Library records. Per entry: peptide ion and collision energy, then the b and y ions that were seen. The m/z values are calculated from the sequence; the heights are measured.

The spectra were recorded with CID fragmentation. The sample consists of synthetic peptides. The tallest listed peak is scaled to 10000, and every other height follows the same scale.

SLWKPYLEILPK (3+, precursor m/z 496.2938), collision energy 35
643.879 (I=10000) (y10++)
201.123 (I=591) (b2)
550.839 (I=343) (y9++)
599.376 (I=317) (y5)
972.576 (I=275) (y8)
470.334 (I=246) (y4)
357.250 (I=181) (y3)
444.753 (I=156) (b7++)
775.414 (I=100) (b6)
244.166 (I=85) (y2)
565.816 (I=73) (b9++)
509.274 (I=64) (b8++)
387.203 (I=62) (b3)
888.498 (I=57) (b7)
712.460 (I=56) (y6)
486.792 (I=53) (y8++)
700.421 (I=52) (y11++)
1017.540 (I=51) (b8)
388.211 (I=38) (b6++)
300.192 (I=33) (y5++)
622.358 (I=31) (b10++)
235.670 (I=21) (y4++)
515.298 (I=18) (b4)
1130.625 (I=8) (b9)
612.350 (I=4) (b5)
147.113 (I=3) (y1)
875.524 (I=3) (y7)
306.679 (I=1) (b5++)

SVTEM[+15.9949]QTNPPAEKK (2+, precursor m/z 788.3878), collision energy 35
669.393 (I=10000) (y6)
695.338 (I=4431) (y12++)
907.383 (I=1697) (b8)
572.340 (I=1302) (y5)
884.484 (I=1116) (y8)
580.292 (I=945) (y10++)
1159.578 (I=817) (y10)
1012.542 (I=795) (y9)
1301.568 (I=767) (b12)
275.208 (I=512) (y2)
644.814 (I=480) (y11++)
1172.525 (I=410) (b11)
692.292 (I=319) (b6)
1004.435 (I=314) (b9)
404.250 (I=298) (y3)
1429.663 (I=296) (b13)
1389.668 (I=271) (y12)
564.233 (I=190) (b5)
744.872 (I=153) (y13++)
1288.620 (I=144) (y11)
417.198 (I=128) (b4)
475.287 (I=120) (y4)
793.340 (I=115) (b7)
1101.488 (I=81) (b10)
715.335 (I=79) (b13++)
288.155 (I=70) (b3)
783.436 (I=57) (y7)
392.222 (I=15) (y7++)
1488.736 (I=6) (y13)

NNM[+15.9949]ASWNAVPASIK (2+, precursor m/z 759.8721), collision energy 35
515.319 (I=10000) (y5)
1004.425 (I=3181) (b9)
799.467 (I=1316) (y8)
1072.579 (I=1229) (y10)
614.387 (I=1153) (y6)
1143.616 (I=999) (y11)
985.547 (I=977) (y9)
685.424 (I=827) (y7)
702.851 (I=511) (y13++)
905.357 (I=432) (b8)
645.829 (I=428) (y12++)
376.129 (I=334) (b3)
720.277 (I=312) (b6)
447.166 (I=289) (b4)
1290.651 (I=235) (y12)
347.229 (I=222) (y3)
1372.631 (I=219) (b13)
534.198 (I=204) (b5)
1172.515 (I=187) (b11)
834.320 (I=184) (b7)
1259.547 (I=128) (b12)
229.093 (I=79) (b2)
418.266 (I=77) (y4)
260.197 (I=73) (y2)
343.216 (I=44) (y7++)
1101.478 (I=41) (b10)
572.311 (I=25) (y11++)
400.237 (I=18) (y8++)
493.277 (I=3) (y9++)

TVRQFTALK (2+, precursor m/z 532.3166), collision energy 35
917.520 (I=10000) (b8)
804.436 (I=7905) (b7)
260.197 (I=1699) (y2)
432.259 (I=1482) (y7++)
432.282 (I=1482) (y4)
733.399 (I=1443) (b6)
632.352 (I=1046) (b5)
331.234 (I=892) (y3)
357.224 (I=813) (b3)
402.722 (I=788) (b7++)
459.264 (I=637) (b8++)
707.409 (I=597) (y6)
481.793 (I=459) (y8++)
485.283 (I=392) (b4)
579.350 (I=324) (y5)
863.510 (I=304) (y7)
367.203 (I=217) (b6++)
201.123 (I=198) (b2)
243.145 (I=142) (b4++)
962.578 (I=43) (y8)
216.644 (I=42) (y4++)
316.679 (I=34) (b5++)
354.208 (I=8) (y6++)